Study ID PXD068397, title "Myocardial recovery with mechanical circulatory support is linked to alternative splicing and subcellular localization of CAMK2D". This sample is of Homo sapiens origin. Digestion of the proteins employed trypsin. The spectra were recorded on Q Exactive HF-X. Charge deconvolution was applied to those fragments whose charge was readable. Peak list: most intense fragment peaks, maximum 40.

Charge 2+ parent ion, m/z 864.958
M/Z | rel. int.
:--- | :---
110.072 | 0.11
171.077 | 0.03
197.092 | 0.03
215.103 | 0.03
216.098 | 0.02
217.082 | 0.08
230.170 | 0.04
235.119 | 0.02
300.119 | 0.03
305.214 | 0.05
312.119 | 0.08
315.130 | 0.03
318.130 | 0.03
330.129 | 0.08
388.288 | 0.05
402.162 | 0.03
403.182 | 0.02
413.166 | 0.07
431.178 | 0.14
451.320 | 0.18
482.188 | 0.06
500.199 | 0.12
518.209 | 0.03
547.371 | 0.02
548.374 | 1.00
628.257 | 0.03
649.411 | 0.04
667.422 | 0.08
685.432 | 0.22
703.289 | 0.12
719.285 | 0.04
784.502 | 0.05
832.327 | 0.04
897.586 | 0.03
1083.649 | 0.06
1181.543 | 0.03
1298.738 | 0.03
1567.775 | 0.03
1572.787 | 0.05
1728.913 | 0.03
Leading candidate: [+42.0106]-ATDTSQGELVHPK[+304.2071] (prob. 99%)
Modified residues: acetylation on the N-terminus and a TMTpro tag on K13; Chemical formula: C68[13C]7H122N18[15N]2O26; Share of listed intensity explained: 89%; Bonds covered: 11 of 12; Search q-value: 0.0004; Source protein: Heterochromatin protein 1-binding protein 3 (HP1BP3, Q5SSJ5); Neutral mass: 1727.901 Da; Order taken from the database: A1-T2
Fragment ions:
110.072 Imm-H
197.092 b2-H2O+
215.103 b2+
216.098 int SQ
217.082 int TD
235.119 int HP
300.119 int TDT-H2O
305.214 tag ion
312.119 b3-H2O+
315.130 int QGE
318.130 int TDT
330.129 b3+
402.162 int SQGE
403.182 a4+
413.166 b4-H2O+
431.178 b4+
451.320 y1+
500.199 b5-H2O+
518.209 b5+
548.374 y2+
628.257 b6-H2O+
667.422 y3-H2O+
685.432 y3+
703.289 b7+
784.502 y4+
832.327 b8+
897.586 y5+
1083.649 y7+
1181.543 b11+
1298.738 y9+
1728.913 precursor+